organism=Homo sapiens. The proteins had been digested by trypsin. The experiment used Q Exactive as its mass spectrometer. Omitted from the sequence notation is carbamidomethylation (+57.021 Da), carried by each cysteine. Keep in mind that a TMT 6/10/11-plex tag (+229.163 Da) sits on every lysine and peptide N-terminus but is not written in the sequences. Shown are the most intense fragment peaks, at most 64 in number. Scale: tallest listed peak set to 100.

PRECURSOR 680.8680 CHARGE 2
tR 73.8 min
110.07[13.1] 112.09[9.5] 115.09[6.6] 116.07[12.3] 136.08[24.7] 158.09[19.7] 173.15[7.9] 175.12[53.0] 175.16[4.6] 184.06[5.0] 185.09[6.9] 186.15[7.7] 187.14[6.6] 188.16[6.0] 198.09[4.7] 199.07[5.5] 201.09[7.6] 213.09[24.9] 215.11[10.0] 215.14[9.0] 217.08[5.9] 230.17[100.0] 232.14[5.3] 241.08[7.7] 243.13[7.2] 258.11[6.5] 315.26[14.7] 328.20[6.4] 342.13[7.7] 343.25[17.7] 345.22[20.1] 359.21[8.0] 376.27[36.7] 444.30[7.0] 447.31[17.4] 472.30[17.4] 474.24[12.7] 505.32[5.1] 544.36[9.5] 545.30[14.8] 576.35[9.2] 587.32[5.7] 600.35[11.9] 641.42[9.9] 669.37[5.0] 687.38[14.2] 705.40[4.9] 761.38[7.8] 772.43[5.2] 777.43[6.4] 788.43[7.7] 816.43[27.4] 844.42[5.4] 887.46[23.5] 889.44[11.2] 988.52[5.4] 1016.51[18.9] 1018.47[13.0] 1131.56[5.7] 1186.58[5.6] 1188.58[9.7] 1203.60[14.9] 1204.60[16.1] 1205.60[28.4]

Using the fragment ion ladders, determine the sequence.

The 2+ precursor ion, m/z 680.8680, has neutral mass 1359.721 Da.

y ladder, read from the C-terminal end, beginning with water plus a proton (19.018):
y1 175.12: +156.10 = R
y2 232.14: +57.02 = G
y3 345.22: +113.08 = L/I
y5 545.30: +200.08 = a gap consistent with A + E
y7 761.38: +216.08 = a gap consistent with D + T, or E + S
y8 889.44: +128.06 = Q
y9 1018.47: +129.03 = E
The gap from the last y ion to the whole peptide (MH+) is 342.26, which corresponds to L/I with the terminal +229.16

b series from the N-terminal end, starting value H+ (1.007):
b1 343.25: +342.24 = L/I with the terminal +229.16
b2 472.30: +129.05 = E
b3 600.35: +128.05 = Q
b4 687.38: +87.03 = S
b5 816.43: +129.05 = E
b6 887.46: +71.03 = A
b7 1016.51: +129.05 = a gap consistent with E
From the final b ion to the whole peptide (MH+ minus water): 326.21 = residues left unassigned

These singly charged ions give only part of the sequence: LEQSEA[gap 129.05]LGR. Each L may be isoleucine.

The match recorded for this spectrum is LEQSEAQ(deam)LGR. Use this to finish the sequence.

Q(deam) weighs 129.043, for the gap of 129.05.
The peptide's calculated mass is 1359.720 Da.

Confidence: 99%
Ions assigned:
y1+ 175.12
y2+ 232.14
y3+ 345.22
y5+ 545.30
y7+ 761.38
y8+ 889.44
y9+ 1018.47
b1+ 343.25
b2+ 472.30
b3+ 600.35
b4+ 687.38
b5+ 816.43
b6+ 887.46
b7+ 1016.51
y1-NH3+ 158.09
y2-NH3+ 215.11
y3-NH3+ 328.20
b4-H2O+ 669.37
a1+ 315.26
a2+ 444.30
a5+ 788.43
a7+ 988.52
imm(R-NH3) 112.09
whole tag 230.17